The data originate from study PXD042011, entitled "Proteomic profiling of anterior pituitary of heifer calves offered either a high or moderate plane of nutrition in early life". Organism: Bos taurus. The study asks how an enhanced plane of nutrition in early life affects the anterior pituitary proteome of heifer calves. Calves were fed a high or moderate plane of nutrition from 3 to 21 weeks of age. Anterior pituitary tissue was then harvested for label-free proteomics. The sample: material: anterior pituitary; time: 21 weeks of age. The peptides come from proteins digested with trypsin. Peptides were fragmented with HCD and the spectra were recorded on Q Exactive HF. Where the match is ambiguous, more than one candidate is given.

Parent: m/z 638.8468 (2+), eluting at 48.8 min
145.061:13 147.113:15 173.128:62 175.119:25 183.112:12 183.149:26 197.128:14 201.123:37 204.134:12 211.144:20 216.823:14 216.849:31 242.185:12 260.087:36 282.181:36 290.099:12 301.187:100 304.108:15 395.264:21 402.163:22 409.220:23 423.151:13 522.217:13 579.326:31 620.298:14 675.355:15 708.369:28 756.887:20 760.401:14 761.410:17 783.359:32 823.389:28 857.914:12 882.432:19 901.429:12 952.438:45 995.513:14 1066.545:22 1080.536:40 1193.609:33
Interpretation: PLALVYGEATSR 99%
Chemical formula: C57H93N15O18
Monoisotopic mass: 1275.6823 Da
Bond coverage: 6 of 11
Source protein: Carbonic anhydrase 2 (CA2, P00921)
Organism: Bos taurus
Neutral mass: 1275.679 Da
Order taken from the database: P1-L2, G7-S11
Fragment ions: y1 (175.119); a2 (183.149); b2 (211.144); b3 (282.181); b4 (395.264); y6 (620.298); y7 (783.359); y8 (882.432); y9 (995.513); y10 (1066.545)